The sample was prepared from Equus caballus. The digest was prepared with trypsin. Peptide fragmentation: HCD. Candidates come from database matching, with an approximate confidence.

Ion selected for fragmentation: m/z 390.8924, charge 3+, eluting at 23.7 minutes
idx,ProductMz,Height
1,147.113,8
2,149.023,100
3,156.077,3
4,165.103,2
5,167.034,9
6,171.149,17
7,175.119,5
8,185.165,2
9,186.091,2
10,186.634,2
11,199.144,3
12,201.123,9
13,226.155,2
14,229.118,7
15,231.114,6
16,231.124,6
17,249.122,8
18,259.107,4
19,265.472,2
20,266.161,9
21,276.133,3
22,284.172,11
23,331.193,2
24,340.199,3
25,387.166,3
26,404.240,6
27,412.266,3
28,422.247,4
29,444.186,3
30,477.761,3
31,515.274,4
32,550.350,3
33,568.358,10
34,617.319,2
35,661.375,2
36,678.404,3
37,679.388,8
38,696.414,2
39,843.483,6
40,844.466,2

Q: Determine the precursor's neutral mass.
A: The value is 1169.655 Da, the product of (m/z − 1.00728) and 3.

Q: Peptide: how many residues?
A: Its length is 10 residues.

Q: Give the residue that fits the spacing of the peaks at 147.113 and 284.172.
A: Gap 137.059: histidine (H), residue mass 137.059.

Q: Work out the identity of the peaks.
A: 147.113 = y1+ | 284.172 = y2+ | 412.266 = y3+ | 568.358 = y5+ | 696.414 = y6+ | 843.483 = y7+ | 422.247 = y7++ | 199.144 = b2+ | 266.161 = y2-H2O+ | 679.388 = y6-NH3+ | 340.199 = y6-NH3++ | 477.761 = y8-H2O++ | 171.149 = a2+

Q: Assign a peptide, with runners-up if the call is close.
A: VVEFQGVKHK
Estimated probability: 0.99

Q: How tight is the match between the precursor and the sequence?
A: The theoretical m/z is 390.8925, which gives an error of -0.3 ppm.